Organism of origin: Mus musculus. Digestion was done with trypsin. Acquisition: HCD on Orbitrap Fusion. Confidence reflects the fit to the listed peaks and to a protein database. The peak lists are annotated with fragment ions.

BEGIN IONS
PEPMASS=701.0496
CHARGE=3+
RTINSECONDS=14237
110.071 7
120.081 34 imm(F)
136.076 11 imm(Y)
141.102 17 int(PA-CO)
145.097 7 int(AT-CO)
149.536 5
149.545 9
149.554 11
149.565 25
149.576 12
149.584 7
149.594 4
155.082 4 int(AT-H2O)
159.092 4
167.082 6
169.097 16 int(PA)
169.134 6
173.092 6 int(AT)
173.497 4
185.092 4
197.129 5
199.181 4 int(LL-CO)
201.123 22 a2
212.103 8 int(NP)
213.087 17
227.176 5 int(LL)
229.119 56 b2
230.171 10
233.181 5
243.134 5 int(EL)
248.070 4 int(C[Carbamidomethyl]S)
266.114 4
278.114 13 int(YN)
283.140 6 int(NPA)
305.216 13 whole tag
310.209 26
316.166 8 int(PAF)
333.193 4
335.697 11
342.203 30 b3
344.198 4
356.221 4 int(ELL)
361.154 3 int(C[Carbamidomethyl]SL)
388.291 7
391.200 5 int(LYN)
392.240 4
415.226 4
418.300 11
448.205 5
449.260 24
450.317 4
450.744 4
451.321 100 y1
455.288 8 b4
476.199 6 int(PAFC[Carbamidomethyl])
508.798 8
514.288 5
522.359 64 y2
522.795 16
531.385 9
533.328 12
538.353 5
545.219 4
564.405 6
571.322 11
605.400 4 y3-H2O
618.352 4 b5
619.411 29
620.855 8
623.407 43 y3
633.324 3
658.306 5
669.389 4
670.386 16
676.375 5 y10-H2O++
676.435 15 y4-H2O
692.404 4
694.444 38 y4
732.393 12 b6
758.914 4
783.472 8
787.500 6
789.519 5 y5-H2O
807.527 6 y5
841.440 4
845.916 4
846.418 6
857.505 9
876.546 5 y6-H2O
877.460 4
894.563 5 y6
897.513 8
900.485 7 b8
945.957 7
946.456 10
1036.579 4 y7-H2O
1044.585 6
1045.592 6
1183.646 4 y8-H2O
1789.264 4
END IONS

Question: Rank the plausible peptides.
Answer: VELLYNPAFC[Carbamidomethyl]SLATAK[TMTpro]
ID confidence: 99%
Also possible: nothing close

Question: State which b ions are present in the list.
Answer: b2, b3, b4, b5, b6 and b8.

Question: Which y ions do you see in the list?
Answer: y1, y2, y3, y4, y5 and y6.

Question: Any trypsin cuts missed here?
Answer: None were missed.

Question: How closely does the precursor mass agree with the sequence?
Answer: The m/z calculates to 701.0489, so the error is +0.9 ppm.